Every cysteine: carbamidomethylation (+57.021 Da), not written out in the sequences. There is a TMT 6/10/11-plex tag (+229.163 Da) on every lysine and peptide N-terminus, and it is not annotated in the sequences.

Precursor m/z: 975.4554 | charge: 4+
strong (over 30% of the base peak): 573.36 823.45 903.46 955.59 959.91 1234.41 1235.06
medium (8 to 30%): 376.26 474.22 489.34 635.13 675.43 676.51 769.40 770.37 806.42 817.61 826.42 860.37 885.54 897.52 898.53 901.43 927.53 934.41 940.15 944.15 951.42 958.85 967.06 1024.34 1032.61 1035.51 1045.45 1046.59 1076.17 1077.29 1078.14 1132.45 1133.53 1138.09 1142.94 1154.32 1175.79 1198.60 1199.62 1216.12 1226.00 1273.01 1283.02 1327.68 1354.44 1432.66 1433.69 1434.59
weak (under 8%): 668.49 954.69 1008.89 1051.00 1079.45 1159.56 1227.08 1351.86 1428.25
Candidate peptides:
  EDVPVEM[Oxidation]SNGEPGCHYFEQLHYNDMWLK: 99%
PTMs: oxidation on M7
Molecular formula: C167[13C]8H254N40[15N]2O53S3
Explained intensity: 47%
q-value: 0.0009
Taxon: Homo sapiens
Stretches of unproven order: E1-D2, P4-V5, E6-M7, N9-E11, P12-Q19, N23-D24
Fragment ions:
| m/z | ion |
|---|---|
| 376.26 | y1 |
| 474.22 | b2 |
| 489.34 | y2 |
| 573.36 | b3 |
| 668.49 | y8^2 |
| 675.43 | y3 |
| 676.51 | y3+i |
| 769.40 | b5 |
| 770.37 | b5+i |
| 806.42 | y4 |
| 823.45 | y17^3 |
| 903.46 | y5-H2O |
| 955.59 | b22^3 |
| 1035.51 | y6 |
| 1045.45 | b7 |
| 1132.45 | b8 |
| 1133.53 | b8+i |
| 1198.60 | y7 |
| 1199.62 | y7+i |
| 1226.00 | b19^2 |
| 1234.41 | y17^2 |
| 1283.02 | b20^2 |
| 1432.66 | b11 or b22^2 |

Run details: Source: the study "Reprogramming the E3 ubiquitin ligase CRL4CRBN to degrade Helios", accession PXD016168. The sample material stems from Homo sapiens. Sample conditions: run type: fraction series; strain: Jurkat; material: cells; health: T-cell acute lymphoblastic leukemia cell line; time: 4 hours; tmt channels: vehicle (DMSO) x3, ALV1 1 µM, ALV2 1 µM; fraction: 2. The enzyme used for digestion was trypsin. The instrument in this experiment was Orbitrap Fusion Lumos; ions were fragmented by CID. Low-resolution MS/MS; allow 0.5 m/z on fragment masses.